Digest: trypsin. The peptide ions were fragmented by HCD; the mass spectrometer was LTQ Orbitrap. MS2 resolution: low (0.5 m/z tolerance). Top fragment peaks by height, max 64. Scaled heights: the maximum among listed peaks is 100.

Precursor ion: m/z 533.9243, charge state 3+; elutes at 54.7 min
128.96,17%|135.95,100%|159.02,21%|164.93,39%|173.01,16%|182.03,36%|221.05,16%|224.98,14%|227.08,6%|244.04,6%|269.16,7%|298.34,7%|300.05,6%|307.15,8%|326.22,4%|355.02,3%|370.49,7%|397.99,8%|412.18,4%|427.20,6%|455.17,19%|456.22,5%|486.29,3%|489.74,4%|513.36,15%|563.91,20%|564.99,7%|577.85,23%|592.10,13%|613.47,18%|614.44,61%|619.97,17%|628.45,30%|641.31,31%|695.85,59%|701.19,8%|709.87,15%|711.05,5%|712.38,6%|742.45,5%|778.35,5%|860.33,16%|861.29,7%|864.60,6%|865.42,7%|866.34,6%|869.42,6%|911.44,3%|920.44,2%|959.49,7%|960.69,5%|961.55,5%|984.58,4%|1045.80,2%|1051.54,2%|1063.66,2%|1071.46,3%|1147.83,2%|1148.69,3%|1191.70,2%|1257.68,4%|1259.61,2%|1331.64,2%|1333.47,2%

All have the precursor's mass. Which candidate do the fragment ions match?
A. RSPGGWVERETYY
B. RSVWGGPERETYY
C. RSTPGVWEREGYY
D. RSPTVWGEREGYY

RSPGGWVERETYY, labeled A. Matched b and y ions stand at 14 for A, 11 for B, 6 for C and 5 for D.

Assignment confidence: high, 99%
Interpreted peaks:
- 182.03: y1
- 860.33: y6
- 959.49: y7
- 1259.61: y10
- 244.04: b2
- 455.17: b5
- 641.31: b6
- 869.42: b8
- 513.36: b9²⁺
- 577.85: b10²⁺
- 628.45: b11²⁺
- 709.87: b12²⁺
- 227.08: b2-NH3
- 128.96: a1
- 701.19: b12-H2O²⁺ or b12-NH3²⁺
- 135.95: immonium Y
- 159.02: immonium W
- 456.22: b5 isotope
- 861.29: y6 isotope
- 960.69: y7 isotope